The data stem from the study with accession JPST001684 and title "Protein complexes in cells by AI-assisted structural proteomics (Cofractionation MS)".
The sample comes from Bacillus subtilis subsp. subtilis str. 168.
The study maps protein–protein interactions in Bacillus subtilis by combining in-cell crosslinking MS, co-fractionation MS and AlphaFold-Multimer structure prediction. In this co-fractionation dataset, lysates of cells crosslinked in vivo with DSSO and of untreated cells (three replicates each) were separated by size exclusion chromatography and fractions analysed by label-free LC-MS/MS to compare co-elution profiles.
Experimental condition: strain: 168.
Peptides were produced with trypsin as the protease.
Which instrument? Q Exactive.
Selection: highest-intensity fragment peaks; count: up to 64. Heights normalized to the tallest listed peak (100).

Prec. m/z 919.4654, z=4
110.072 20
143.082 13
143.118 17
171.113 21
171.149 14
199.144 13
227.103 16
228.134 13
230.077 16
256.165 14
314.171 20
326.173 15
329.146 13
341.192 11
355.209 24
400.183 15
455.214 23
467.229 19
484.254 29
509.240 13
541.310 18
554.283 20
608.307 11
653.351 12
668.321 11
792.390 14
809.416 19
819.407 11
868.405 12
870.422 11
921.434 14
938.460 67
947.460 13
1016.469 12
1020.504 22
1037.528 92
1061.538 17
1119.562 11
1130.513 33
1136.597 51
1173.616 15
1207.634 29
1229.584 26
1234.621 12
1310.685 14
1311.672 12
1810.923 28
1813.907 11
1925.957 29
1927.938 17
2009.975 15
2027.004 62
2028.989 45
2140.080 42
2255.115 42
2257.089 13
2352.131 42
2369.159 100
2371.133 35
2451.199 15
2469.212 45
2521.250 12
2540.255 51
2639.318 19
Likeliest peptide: none found
Observed mass: 3673.832 Da